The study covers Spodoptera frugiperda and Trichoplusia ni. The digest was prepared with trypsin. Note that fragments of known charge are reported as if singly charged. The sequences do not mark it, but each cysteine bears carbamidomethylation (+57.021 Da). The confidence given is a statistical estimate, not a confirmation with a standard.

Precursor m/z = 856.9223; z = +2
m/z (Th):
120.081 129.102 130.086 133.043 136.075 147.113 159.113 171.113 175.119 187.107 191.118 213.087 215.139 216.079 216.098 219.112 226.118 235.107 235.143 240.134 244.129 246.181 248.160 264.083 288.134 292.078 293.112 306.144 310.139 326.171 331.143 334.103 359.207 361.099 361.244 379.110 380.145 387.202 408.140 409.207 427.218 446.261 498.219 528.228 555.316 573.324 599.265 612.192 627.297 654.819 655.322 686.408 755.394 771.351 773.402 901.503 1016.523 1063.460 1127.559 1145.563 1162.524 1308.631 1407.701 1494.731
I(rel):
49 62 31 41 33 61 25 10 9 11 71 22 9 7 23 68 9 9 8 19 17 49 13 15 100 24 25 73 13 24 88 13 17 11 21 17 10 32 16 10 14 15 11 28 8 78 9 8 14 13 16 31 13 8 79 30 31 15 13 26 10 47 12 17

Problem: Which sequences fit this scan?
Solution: AFSVYEDKPTEAEVK [99%]

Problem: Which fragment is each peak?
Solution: {"b3-H2O": 288.13, "y7": 773.40, "b3": 306.14, "a2": 191.12, "b2": 219.11, "y1-H2O": 129.10, "y1": 147.11, "y2": 246.18, "imm. F": 120.08, "y11": 1308.63, "imm. Y": 136.08, "y7^2": 387.20, "y9": 1016.52, "y1-NH3": 130.09, "y8": 901.50, "internal PTEAE": 528.23, "y10": 1145.56, "internal SV-CO": 159.11, "internal YE": 293.11, "y13": 1494.73, "internal DK": 244.13, "internal YED": 408.14, "y11^2+i": 655.32, "y4": 446.26, "internal PTEAEV": 627.30, "y7-H2O": 755.39, "y10-H2O": 1127.56, "y11^2": 654.82, "y12": 1407.70, "internal SV": 187.11, "internal FS": 235.11}

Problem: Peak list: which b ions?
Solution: b2 and b3.

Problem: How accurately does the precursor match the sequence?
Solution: Compared with the calculated m/z (856.9225), the error amounts to -0.3 ppm.